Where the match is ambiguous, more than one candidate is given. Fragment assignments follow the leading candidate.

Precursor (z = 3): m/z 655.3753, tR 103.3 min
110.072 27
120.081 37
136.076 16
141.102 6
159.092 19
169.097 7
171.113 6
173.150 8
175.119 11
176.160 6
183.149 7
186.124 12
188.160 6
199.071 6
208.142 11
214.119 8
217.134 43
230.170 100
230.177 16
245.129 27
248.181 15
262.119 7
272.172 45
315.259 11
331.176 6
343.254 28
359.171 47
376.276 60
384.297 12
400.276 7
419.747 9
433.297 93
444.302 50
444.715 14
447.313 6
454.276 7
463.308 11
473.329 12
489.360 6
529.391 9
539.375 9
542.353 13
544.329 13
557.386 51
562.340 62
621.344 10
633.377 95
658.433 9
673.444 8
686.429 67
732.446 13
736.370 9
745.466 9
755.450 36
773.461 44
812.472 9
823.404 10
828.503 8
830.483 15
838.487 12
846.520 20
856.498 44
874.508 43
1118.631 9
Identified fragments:
mz,ion
376.276,y1
433.297,y2
562.340,y3
633.377,y4
732.446,y5
343.254,b1
444.302,b2
557.386,b3
686.429,b4
773.461,b5
874.508,b6
1118.631,b8
544.329,y3-H2O
539.375,b3-H2O
755.450,b5-H2O
856.498,b6-H2O
315.259,a1
529.391,a3
658.433,a4
745.466,a5
846.520,a6
171.113,int(VA)
186.124,int(NV-CO)
214.119,int(NV)
217.134,int(PF-CO)
245.129,int(PF)
262.119,int(FN)
359.171,int(PFN)
120.081,immonium F
230.170,tag ion
First choice: [TMT6plex]-LTIESTPFNVAEGK[TMT6plex]
P(correct): 0.99
Alternatives: n/a
Mods: a TMT 6/10/11-plex tag on the N-terminus and a TMT 6/10/11-plex tag on K14
Explained intensity: 73%
Residues the ladder does not order: P7-F8

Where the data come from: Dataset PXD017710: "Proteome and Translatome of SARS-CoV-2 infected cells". This sample is of Homo sapiens origin. Sample details: run type: fraction series; material: cells; fraction: 5. Enzyme used for proteolysis: trypsin. Peptides were fragmented with HCD and the spectra were recorded on Q Exactive HF.